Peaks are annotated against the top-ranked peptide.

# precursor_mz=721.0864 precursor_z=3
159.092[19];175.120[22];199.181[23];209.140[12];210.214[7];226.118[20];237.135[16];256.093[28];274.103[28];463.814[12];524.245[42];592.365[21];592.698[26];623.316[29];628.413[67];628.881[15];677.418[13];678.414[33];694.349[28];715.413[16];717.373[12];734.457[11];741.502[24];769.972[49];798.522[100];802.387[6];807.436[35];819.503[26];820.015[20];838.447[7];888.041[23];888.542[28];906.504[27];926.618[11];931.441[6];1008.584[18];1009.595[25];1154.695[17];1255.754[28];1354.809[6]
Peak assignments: 175.120 -> y1 +R | 628.413 -> y6 | 741.502 -> y7 +I | 798.522 -> y8 +G | 926.618 -> y9 +K | 463.814 -> y9 2+ | 1154.695 -> y12 +GGN | 1255.754 -> y13 +T | 1354.809 -> y14 +V | 734.457 -> y15 2+ +L | 769.972 -> y16 2+ +A | 819.503 -> y17 2+ +V | 888.041 -> y18 2+ +H | 274.103 -> b3 +(+42.01)-SSG | 524.245 -> b5 +IH | 623.316 -> b6 +V | 694.349 -> b7 +A | 807.436 -> b8 +L | 906.504 -> b9 +V | 256.093 -> b3-H2O | 715.413 -> precursor-NH3 3+ | 209.140 -> int. HV-CO | 237.135 -> int. HV | 888.542 -> y18 2+ 13C
Proposed peptide: (+42.01)-SSGIHVALVTGGNKGIGLAIVR, 99%
PTMs: acetylation on the N-terminus
Elemental formula: C95H165N29O28
Calculated mass: 2160.2379 Da
Mass error: -0.2 ppm
Protein: Carbonyl reductase [NADPH] 1 (CBR1, P16152)
Location: 2-23
Species: Homo sapiens
Measured neutral mass: 2160.237 Da
Residues the ladder does not order: S1-G3, G11-N13, G17-V21

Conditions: Derived from Homo sapiens. Sample details: material: cell lysate GST pull-down; extract: GST affinity purification, tryptic peptides. enzyme=trypsin. Note that the data were acquired on Q Exactive with HCD fragmentation.